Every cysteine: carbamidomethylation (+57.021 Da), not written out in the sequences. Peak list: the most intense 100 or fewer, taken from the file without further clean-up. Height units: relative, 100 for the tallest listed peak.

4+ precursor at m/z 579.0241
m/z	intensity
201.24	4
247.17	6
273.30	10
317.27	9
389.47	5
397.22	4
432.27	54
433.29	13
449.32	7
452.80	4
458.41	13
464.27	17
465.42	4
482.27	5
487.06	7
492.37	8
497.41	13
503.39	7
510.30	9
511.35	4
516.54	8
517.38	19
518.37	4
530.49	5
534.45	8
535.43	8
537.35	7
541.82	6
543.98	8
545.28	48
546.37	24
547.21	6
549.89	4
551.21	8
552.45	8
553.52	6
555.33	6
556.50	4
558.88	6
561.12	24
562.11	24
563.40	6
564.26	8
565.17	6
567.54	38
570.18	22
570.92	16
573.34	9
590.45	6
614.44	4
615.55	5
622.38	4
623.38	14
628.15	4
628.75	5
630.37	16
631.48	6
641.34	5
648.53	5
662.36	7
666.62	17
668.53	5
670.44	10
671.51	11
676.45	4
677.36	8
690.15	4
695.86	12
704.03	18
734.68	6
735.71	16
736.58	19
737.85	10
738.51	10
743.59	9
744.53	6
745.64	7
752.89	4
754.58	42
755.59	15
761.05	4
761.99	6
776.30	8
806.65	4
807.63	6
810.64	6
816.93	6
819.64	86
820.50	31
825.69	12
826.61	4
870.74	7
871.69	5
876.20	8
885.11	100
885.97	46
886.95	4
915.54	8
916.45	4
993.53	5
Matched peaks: 273.30 y5++, 317.27 y3, 432.27 y4, 433.29 y4 iso1, 545.28 y5, 570.18 y10++, 666.62 b17+++, 676.45 y6, 695.86 y18+++, 737.85 b13++, 743.59 y13++, 819.64 b14++, 885.11 b15++
Sequence: LDNCHSTPIHVAEYMLDAAR
Match probability: 99%
Next best: n/a
Modified residues: only the fixed ones; Intensity explained: 32%; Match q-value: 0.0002; Observed mass: 2312.067 Da

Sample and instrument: The specimen is from Magallana gigas. Conditions of this sample: material: gill mitochondria; extract: phosphoprotein-enriched mitochondrial proteins. Protease for the digest: trypsin. Fragment tolerance: 0.5 m/z.